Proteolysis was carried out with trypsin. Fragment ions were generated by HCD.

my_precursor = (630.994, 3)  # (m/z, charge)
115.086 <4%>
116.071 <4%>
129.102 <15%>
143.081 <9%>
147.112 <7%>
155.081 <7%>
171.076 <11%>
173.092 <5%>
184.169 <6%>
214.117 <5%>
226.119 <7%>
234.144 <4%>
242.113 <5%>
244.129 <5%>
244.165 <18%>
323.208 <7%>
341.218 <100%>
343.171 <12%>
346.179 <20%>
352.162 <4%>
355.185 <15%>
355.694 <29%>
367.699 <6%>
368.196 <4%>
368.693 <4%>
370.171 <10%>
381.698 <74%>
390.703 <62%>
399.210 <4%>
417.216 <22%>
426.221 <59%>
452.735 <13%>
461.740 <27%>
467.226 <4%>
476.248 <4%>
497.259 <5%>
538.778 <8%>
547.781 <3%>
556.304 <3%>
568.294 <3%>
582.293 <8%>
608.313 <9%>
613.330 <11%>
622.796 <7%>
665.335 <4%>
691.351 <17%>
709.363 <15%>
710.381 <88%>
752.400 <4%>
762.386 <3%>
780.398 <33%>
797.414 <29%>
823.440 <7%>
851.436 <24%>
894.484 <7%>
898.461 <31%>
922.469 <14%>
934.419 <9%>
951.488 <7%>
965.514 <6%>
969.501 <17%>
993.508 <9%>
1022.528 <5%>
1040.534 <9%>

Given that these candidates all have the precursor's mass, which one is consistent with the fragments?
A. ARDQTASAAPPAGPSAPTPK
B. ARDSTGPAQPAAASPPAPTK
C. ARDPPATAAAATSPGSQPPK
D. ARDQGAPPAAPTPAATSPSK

The answer is ARDPPATAAAATSPGSQPPK, option C.

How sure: near certain, 99%
Annotation:
  115.086 internal AA-CO
  129.102 y1-H2O
  143.081 internal AA
  147.112 y1
  155.081 internal PG
  173.092 internal AT
  214.117 internal AAA
  226.119 internal QP
  242.113 internal SPG
  244.129 internal ATA
  244.165 y2
  323.208 y3-H2O
  341.218 y3
  343.171 b3
  346.179 b7-H2O++
  355.185 b7++
  355.694 y7++
  370.171 internal PGSQ
  381.698 b8-H2O++
  390.703 b8++
  399.210 y8++
  417.216 b9-H2O++
  426.221 b9++
  452.735 b10-H2O++
  461.740 b10++
  467.226 internal PGSQP
  476.248 y10-H2O++
  497.259 b11++
  538.778 b12-H2O++
  547.781 b12++
  556.304 y5
  582.293 b13-H2O++
  608.313 b6
  613.330 y6
  691.351 b7-H2O
  709.363 b7
  710.381 y7
  752.400 a8
  762.386 b8-H2O
  780.398 b8
  797.414 y8
  823.440 a9
  851.436 b9
  898.461 y9
  922.469 b10
  951.488 y10-H2O
  965.514 a11
  969.501 y10
  993.508 b11
  1022.528 y11-H2O
  1040.534 y11